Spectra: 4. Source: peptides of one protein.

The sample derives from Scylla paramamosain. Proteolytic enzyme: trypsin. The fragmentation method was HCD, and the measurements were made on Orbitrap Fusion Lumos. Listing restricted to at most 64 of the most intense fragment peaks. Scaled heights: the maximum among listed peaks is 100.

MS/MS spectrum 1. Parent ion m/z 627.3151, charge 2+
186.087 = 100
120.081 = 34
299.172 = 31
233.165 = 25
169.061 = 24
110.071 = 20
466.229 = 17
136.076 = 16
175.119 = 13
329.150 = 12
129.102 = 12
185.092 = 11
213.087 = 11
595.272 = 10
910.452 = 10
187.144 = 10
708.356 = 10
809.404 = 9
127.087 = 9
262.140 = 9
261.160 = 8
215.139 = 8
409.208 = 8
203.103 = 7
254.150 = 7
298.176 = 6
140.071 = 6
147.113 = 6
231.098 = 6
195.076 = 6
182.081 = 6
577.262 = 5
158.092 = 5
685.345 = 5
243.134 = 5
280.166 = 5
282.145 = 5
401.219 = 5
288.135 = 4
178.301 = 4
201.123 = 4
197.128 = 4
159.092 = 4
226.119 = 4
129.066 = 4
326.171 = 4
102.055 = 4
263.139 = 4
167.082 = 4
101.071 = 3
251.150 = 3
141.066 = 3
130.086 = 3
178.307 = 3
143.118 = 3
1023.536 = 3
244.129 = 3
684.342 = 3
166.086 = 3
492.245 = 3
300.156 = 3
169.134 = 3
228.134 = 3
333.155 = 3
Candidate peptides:
1. ETLTTLEGFDK | very strong
Annotation: a1 (102.06) | immonium F (120.08) | y1-H2O (129.10) | y1-NH3 (130.09) | y1 (147.11) | a2 (203.10) | b2-H2O (213.09) | b2 (231.10) | y2-H2O (244.13) | y2 (262.14) | internal LEG-H2O (282.15) | internal LEG (300.16) | b3-H2O (326.17) | y3 (409.21) | y4 (466.23) | y5-H2O (577.26) | y5 (595.27) | y6 (708.36) | y7 (809.40) | y8 (910.45) | y9 (1023.54)

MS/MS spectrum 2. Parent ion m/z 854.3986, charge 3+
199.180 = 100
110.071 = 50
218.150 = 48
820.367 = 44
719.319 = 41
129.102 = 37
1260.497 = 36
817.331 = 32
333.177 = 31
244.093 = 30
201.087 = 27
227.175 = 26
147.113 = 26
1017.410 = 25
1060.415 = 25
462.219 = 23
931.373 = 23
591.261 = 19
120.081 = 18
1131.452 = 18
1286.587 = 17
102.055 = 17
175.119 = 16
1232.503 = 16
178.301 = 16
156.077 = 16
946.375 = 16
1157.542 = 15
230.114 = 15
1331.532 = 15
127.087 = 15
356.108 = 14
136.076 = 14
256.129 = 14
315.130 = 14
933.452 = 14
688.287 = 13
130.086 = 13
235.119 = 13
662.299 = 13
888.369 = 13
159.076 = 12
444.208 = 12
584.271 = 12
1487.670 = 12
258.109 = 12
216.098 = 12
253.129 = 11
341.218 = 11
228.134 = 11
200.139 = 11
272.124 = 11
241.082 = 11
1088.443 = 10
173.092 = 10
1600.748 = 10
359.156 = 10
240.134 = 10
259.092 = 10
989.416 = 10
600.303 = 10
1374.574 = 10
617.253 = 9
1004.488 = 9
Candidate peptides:
1. LINEAEDRTDEAEAALTGAEEDAK | very strong
Annotation: immonium E (102.06) | y1-H2O (129.10) | y1-NH3 (130.09) | y1 (147.11) | a2 (199.18) | y2-H2O (200.14) | y2 (218.15) | b2 (227.18) | internal TGA (230.11) | internal GAE (258.11) | internal AEA (272.12) | internal NEA (315.13) | y3 (333.18) | b3 (341.22) | internal TGAE (359.16) | y4-H2O (444.21) | y4 (462.22) | y5 (591.26) | y6 (662.30) | y7 (719.32) | y8 (820.37) | y9 (933.45) | y10 (1004.49) | b10 (1157.54) | b11 (1286.59)

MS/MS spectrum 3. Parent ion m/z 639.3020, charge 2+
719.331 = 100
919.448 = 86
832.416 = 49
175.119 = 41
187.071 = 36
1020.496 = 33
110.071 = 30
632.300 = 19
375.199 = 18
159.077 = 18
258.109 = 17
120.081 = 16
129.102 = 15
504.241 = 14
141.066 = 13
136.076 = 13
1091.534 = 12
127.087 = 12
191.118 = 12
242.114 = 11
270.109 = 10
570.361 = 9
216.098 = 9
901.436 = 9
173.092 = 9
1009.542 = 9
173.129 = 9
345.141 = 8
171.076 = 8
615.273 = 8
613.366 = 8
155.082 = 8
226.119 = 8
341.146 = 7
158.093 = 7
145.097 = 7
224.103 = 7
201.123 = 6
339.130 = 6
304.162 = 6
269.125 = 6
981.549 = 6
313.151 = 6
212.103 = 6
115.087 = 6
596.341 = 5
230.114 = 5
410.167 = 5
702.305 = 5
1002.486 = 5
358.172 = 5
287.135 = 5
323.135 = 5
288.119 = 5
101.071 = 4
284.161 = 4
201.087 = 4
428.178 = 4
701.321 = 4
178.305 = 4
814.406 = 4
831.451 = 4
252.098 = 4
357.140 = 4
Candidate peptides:
1. ADATSLSQEAER | very strong
Annotation: immonium Q (101.07) | internal AT-CO (145.10) | internal AT-H2O (155.08) | y1-NH3 (158.09) | a2 (159.08) | internal AT (173.09) | internal SL-CO (173.13) | y1 (175.12) | b2 (187.07) | internal EA (201.09) | internal SL (201.12) | internal SQ (216.10) | a3 (230.11) | b3 (258.11) | internal DAT-H2O (270.11) | y2-NH3 (287.14) | internal DAT (288.12) | y2 (304.16) | b4-H2O (341.15) | internal SQE (345.14) | y3-NH3 (358.17) | y3 (375.20) | b5-H2O (428.18) | y4 (504.24) | y5-NH3 (615.27) | y5 (632.30) | y6-H2O (701.32) | y6-NH3 (702.31) | y6 (719.33) | y7-H2O (814.41) | y7 (832.42) | y8-H2O (901.44) | y8 (919.45) | y9-H2O (1002.49) | y9 (1020.50) | y10 (1091.53)

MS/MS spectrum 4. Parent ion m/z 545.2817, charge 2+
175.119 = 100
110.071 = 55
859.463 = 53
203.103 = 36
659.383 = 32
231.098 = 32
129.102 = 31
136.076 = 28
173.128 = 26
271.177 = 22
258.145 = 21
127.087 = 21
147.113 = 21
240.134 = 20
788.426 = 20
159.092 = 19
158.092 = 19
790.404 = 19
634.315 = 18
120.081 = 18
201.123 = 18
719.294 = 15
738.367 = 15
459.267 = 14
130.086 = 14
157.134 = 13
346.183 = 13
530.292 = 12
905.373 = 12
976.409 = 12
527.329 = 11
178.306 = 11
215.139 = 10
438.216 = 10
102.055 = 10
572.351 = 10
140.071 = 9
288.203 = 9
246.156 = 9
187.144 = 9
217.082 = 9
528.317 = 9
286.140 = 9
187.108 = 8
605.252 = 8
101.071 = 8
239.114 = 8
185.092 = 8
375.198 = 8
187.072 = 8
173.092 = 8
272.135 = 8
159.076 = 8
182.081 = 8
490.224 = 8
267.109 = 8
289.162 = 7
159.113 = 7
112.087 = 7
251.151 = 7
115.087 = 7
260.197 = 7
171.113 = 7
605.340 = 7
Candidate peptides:
1. TEAESLIGNR | very strong
Annotation: immonium E (102.06) | immonium R-NH3 (112.09) | y1-NH3 (158.09) | y1 (175.12) | a2 (203.10) | b2 (231.10) | y2-NH3 (272.14) | y2 (289.16) | y3 (346.18) | y4 (459.27) | y5 (572.35) | y6 (659.38) | y7 (788.43) | y8 (859.46)

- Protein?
  Laminin subunit gamma-1 (O3P69_006102, A0AAW0U5X4).